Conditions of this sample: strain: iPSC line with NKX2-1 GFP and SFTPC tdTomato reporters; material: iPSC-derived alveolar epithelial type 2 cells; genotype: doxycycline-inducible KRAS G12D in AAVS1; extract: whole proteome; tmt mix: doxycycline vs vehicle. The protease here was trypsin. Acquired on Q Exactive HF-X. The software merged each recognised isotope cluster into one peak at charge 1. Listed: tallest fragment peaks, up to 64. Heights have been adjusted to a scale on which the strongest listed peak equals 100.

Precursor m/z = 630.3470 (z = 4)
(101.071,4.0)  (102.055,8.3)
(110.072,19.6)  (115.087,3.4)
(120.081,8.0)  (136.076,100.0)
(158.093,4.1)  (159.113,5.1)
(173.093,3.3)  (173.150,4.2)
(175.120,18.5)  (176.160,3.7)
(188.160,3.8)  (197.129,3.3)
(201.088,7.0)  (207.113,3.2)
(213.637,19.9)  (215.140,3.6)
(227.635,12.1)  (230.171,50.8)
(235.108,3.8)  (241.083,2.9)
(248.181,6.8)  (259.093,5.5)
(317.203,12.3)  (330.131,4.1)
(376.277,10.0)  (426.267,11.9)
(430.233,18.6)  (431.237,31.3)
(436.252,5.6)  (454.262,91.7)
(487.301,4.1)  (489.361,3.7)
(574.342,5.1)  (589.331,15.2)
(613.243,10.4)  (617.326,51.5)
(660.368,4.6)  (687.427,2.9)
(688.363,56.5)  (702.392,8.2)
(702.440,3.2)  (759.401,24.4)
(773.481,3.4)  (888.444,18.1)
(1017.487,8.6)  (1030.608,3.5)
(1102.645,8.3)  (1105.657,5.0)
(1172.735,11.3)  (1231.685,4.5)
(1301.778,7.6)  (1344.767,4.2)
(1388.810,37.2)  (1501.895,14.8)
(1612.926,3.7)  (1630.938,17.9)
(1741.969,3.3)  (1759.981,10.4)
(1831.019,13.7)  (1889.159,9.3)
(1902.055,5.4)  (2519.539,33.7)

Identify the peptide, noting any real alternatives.
[TMT6plex]-SHYAAEEISEK[TMT6plex]LSQLQAR
Match probability: 99%

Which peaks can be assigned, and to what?
101.071 = imm. Q, 102.055 = imm. E, 110.072 = imm. H, 136.076 = imm. Y, 158.093 = y1-NH3, 173.093 = internal AE-CO, 175.120 = y1, 201.088 = internal AE, 207.113 = internal YA-CO, 227.635 = b2++, 230.171 = intact tag, 235.108 = internal YA, 241.083 = internal EE-H2O, 259.093 = internal EE, 317.203 = b1, 330.131 = internal AEE, 426.267 = a2, 436.252 = b2-H2O, 454.262 = b2, 487.301 = y4, 574.342 = internal SEK[TMT6plex], 589.331 = a3, 617.326 = b3, 660.368 = a4, 687.427 = internal ISEK[TMT6plex], 688.363 = b4, 702.392 = y6, 759.401 = b5, 888.444 = b6, 1017.487 = b7, 1172.735 = y8, 1301.778 = y9, 1388.810 = y10, 1501.895 = y11, 1612.926 = y12-H2O, 1630.938 = y12, 1741.969 = y13-H2O, 1759.981 = y13, 1831.019 = y14, 1902.055 = y15

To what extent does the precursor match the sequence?
The theoretical m/z is 630.3471, which gives an error of -0.2 ppm.